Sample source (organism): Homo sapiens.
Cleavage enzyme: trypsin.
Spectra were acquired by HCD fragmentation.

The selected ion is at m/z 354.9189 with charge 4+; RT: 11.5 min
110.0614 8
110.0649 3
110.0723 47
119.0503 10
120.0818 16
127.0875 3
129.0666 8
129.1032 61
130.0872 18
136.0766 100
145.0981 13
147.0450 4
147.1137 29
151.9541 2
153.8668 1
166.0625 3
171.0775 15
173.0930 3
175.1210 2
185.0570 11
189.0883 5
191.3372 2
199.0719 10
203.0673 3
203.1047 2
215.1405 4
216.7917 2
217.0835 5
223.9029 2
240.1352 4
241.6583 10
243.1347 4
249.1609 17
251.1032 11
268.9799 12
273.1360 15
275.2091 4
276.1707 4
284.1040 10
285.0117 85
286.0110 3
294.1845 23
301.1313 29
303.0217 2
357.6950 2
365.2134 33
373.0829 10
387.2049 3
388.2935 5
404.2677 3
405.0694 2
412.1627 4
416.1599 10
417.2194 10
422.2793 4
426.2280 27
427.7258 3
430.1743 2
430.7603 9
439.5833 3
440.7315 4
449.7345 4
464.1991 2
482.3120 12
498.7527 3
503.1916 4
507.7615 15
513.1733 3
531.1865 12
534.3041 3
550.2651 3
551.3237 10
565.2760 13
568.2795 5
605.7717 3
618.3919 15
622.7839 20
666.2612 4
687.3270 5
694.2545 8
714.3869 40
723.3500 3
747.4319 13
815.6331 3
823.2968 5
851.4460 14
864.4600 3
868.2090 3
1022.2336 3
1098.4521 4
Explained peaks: 110.0723 imm. H, 120.0818 imm. F, 129.1032 y1-18, 130.0872 y1-17, 136.0766 imm. Y, 145.0981 a2, 147.1137 y1, 173.0930 b2, 189.0883 int(TD-28), 199.0719 int(TD-18), 217.0835 int(TD), 273.1360 int(YH-28), 276.1707 y2-18, 294.1845 y2, 301.1313 int(YH), 357.6950 y5^2, 404.2677 y3-18, 412.1627 int(HYE-18), 416.1599 int(DYH), 417.2194 y6-18^2, 422.2793 y3, 426.2280 y6^2, 430.1743 int(HYE), 464.1991 int(YHY), 498.7527 y7-18^2, 507.7615 y7^2, 531.1865 int(DDYH), 551.3237 y4, 565.2760 y8^2, 568.2795 int(YEKF), 622.7839 y9^2, 714.3869 y5, 851.4460 y6
Top candidate: ATDDYHYEKFK (confidence 99%)
Calculated mass: 1415.6357 Da; Intensity explained: 58%; Protein's organism: Homo sapiens; Precursor neutral mass: 1415.646 Da